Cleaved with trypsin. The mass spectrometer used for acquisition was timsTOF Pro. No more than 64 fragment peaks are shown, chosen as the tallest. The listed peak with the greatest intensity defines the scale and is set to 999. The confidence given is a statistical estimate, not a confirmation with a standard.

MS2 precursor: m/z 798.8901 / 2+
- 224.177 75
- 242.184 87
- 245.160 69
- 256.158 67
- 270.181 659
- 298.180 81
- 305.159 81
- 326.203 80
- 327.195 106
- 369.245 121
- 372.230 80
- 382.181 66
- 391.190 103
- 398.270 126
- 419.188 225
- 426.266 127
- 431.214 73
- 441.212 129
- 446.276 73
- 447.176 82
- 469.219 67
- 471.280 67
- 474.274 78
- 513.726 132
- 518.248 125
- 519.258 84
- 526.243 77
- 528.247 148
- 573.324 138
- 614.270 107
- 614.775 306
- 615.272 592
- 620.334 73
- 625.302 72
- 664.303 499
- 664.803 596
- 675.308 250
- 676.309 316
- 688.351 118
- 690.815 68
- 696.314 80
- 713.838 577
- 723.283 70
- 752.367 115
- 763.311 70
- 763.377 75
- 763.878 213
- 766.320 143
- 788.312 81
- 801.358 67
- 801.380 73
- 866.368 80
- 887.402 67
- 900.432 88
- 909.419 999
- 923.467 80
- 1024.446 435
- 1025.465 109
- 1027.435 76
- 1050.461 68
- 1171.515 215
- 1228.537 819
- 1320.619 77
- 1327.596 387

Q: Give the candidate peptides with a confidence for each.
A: AVVVGFDPHFSYMK [very strong]

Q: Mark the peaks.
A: y3 +YMK at 441.212, y4 +S at 528.247, y5 +F at 675.308, y7 +PH at 909.419, y8 +D at 1024.446, y9 +F at 1171.515, y10 +G at 1228.537, y10++ at 614.775, y11 +V at 1327.596, y11++ at 664.303, y12++ +V at 713.838, y13++ +V at 763.377, b3 +AVV at 270.181, b4 +V at 369.245, b5 +G at 426.266, b6 +F at 573.324, b7 +D at 688.351, a3 at 242.184, a5 at 398.270, internal-PHF at 382.181, internal-VGFD at 419.188, internal-PHFS at 469.219, internal-PHFSYM at 763.311, y11++ isotope at 664.803

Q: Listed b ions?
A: b3, b4, b5, b6 and b7.

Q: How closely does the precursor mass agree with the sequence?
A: The m/z should be 798.8976 in theory, so the error is -9.4 ppm.